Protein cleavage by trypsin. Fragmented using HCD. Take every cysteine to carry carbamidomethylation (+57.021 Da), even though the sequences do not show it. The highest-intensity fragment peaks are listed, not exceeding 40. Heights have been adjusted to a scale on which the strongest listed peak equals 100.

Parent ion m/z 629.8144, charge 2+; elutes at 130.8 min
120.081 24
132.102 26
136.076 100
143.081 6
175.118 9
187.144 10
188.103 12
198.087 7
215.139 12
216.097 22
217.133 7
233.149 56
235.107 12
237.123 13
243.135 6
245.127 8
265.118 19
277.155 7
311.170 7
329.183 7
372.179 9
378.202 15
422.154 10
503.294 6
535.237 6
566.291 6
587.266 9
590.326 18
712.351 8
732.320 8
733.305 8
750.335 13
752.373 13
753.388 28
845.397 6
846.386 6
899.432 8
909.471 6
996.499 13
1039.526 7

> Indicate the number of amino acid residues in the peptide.
10 residues in total.

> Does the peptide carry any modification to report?
None.

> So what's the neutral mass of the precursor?
With 1.00728 as the proton mass, (m/z − 1.00728) × 2 = 1257.614 Da.

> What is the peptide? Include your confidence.
NTLEEYIYTL
How sure: confident, 99%

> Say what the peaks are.
132.102 = y1; 233.149 = y2; 216.097 = b2; 329.183 = b3; 587.266 = b5; 750.335 = b6; 215.139 = y2-H2O; 378.202 = y3-H2O; 198.087 = b2-H2O; 311.170 = b3-H2O; 732.320 = b6-H2O; 733.305 = b6-NH3; 845.397 = b7-H2O; 846.386 = b7-NH3; 188.103 = a2; 237.123 = int YT-CO; 243.135 = int LE; 265.118 = int YT; 277.155 = int YI; 372.179 = int LEE; 422.154 = int EEY; 535.237 = int LEEY; 136.076 = imm(Y)

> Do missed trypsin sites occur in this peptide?
The peptide contains none.

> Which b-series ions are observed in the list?
b2, b3, b5 and b6.

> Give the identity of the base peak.
Peak at m/z 136.076, assigned imm(Y): the immonium ion of tyrosine.

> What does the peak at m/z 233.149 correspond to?
It is y2 at m/z 233.149: the last 2 residues (TL), charge 1+.